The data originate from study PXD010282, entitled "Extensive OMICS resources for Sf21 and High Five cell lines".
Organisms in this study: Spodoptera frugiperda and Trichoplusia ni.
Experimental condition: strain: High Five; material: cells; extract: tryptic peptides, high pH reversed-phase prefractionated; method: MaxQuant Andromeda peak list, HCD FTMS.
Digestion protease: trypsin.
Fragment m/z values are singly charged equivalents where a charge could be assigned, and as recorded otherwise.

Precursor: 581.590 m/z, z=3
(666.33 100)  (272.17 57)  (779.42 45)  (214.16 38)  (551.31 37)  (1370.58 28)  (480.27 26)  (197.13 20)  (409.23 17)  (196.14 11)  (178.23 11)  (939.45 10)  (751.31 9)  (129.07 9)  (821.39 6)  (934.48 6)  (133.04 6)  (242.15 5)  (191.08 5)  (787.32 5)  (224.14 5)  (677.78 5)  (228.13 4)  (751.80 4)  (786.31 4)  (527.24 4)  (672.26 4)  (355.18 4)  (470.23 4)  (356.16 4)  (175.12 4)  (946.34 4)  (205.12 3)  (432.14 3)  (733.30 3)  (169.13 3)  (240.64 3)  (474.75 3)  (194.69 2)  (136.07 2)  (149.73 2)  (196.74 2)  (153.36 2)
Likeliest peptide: QIMSDDNC(cam)LDAAHPR (firm, 99%)
Molecular formula: C69H111N23O26S2
Labelled peaks: 175.12 -> y(1) | 272.17 -> y(2) | 409.23 -> y(3) | 205.12 -> y(3)++ | 480.27 -> y(4) | 240.64 -> y(4)++ | 551.31 -> y(5) | 666.33 -> y(6) | 779.42 -> y(7) | 939.45 -> y(8) | 470.23 -> y(8)++ | 527.24 -> y(9)++ | 1370.58 -> y(12) | 751.31 -> y(13)++ | 242.15 -> b(2) | 224.14 -> b(2)-H2O | 355.18 -> b(3)-H2O | 356.16 -> b(3)-NH3 | 672.26 -> b(6)-H2O | 786.31 -> b(7)-H2O | 946.34 -> b(8)-H2O | 214.16 -> a(2) | 432.14 -> internal SDDN | 133.04 -> immonium C(cam)